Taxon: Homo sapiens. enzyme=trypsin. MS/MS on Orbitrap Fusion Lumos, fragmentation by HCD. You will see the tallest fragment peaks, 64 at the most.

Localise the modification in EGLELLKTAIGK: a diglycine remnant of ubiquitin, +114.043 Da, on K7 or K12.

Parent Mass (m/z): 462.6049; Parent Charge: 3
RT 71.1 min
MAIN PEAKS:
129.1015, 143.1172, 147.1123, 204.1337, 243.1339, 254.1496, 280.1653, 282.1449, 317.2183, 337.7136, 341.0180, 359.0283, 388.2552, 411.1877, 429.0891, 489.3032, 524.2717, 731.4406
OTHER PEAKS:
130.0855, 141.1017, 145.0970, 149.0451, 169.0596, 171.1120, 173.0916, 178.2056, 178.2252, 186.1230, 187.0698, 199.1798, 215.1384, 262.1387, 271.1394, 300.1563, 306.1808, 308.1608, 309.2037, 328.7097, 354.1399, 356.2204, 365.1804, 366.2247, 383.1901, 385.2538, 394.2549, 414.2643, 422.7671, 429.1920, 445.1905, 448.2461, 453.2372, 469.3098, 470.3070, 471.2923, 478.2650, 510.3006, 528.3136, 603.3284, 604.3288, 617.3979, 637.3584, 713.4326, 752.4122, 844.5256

Result: site K7, EGLELLK[GG]TAIGK. The evidence from y2 at 204.1337, y3 at 317.2183 and y5 at 489.3032 fits K7 and not K12.

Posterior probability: 0.99
Ion assignments:
  129.1015 y1-H2O
  130.0855 y1-NH3
  143.1172 int. GL-CO
  145.0970 int. TA-CO
  147.1123 y1
  169.0596 b2-H2O
  171.1120 int. GL
  173.0916 int. TA
  186.1230 y2-H2O
  187.0698 b2
  204.1337 y2
  215.1384 int. LE-CO
  243.1339 int. LE
  282.1449 b3-H2O
  300.1563 b3
  317.2183 y3
  356.2204 int. LEL
  366.2247 y6²⁺
  388.2552 y4
  411.1877 b4-H2O
  422.7671 y7²⁺
  429.1920 b4
  469.3098 int. LLK[GG]
  470.3070 y8-H2O²⁺
  471.2923 y5-H2O
  489.3032 y5
  524.2717 b5-H2O
  528.3136 int. LK[GG]TA
  637.3584 b6-H2O
  713.4326 y6-H2O
  731.4406 y6
  844.5256 y7